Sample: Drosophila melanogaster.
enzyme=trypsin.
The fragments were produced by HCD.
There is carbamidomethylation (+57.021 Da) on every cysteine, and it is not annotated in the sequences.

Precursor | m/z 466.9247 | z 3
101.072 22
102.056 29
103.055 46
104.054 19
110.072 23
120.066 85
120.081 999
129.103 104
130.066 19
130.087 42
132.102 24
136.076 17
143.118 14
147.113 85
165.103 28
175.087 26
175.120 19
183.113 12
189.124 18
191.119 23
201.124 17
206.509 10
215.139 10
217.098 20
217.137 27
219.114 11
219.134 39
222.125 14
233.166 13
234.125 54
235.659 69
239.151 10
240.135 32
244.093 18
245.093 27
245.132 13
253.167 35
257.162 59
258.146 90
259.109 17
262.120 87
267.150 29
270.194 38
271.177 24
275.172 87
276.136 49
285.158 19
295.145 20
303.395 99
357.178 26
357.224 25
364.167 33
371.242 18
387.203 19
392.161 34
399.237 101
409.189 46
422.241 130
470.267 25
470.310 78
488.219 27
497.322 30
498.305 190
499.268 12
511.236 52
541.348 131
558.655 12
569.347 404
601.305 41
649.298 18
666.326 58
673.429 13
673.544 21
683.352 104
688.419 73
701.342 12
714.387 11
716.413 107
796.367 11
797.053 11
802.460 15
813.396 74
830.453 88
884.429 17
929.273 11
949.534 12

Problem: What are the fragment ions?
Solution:
y1: 147.113
y2: 275.172
y3: 422.241
y4++: 285.158
y5: 683.352
b2: 270.194
b3: 399.237
b4: 498.305
b5: 569.347
b6: 716.413
b7: 830.453
y1-H2O: 129.103
y1-NH3: 130.087
y2-H2O: 257.162
y2-NH3: 258.146
y5-NH3: 666.326
y6-NH3: 813.396
y7-NH3: 884.429
b2-NH3: 253.167
b3-H2O++: 191.119
a3: 371.242
a4: 470.310
a5: 541.348
a6: 688.419
a7: 802.460
int. AF: 219.114
int. FN-CO: 234.125
int. FN: 262.120
int. FF-CO: 267.150
int. FQ: 276.136
int. FF: 295.145
int. FNF: 409.189
imm Q: 101.072
imm E: 102.056
imm F: 120.081

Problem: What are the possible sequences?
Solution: LREVAFNFFQK
Match confidence: firm